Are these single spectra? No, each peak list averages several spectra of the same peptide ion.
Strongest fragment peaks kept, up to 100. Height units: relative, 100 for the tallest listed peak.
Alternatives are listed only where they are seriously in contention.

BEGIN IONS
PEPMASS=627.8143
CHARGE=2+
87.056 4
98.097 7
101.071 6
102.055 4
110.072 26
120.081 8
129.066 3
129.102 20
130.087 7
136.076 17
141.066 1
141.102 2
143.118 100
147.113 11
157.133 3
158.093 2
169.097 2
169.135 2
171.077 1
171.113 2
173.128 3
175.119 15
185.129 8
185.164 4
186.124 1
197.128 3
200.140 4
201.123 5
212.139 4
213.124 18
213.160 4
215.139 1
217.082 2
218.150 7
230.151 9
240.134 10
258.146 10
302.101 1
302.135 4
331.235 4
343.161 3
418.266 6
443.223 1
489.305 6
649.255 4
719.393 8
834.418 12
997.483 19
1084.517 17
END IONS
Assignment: [+57.0215]-LSYDTEASIAK
Estimated probability: 99%
Monoisotopic mass: 1253.6139 Da
Protein match: Transaldolase B (talB, P0A870)
Position in protein: 101-111
Residues whose order the peaks leave open: T5-E6
Interpreted peaks: y1 +K (147.11), y2 +A (218.15), y3 +I (331.24), y4 +S (418.27), y5 +A (489.31), y7 +TE (719.39), y8 +D (834.42), y9 +Y (997.48), y10 +S (1084.52), b1 +[+57.0215]-L (171.11), b2 +S (258.15), y1-H2O (129.10), y1-NH3 (130.09), y2-H2O (200.14), y2-NH3 (201.12), b2-H2O (240.13), a1 (143.12), a2 (230.15), internal IA-CO (157.13), internal IA (185.13), internal DT (217.08), internal TEA (302.14), immonium E (102.06), immonium Y (136.08)

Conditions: Sample organism: Escherichia coli. Fragment ions were generated by HCD.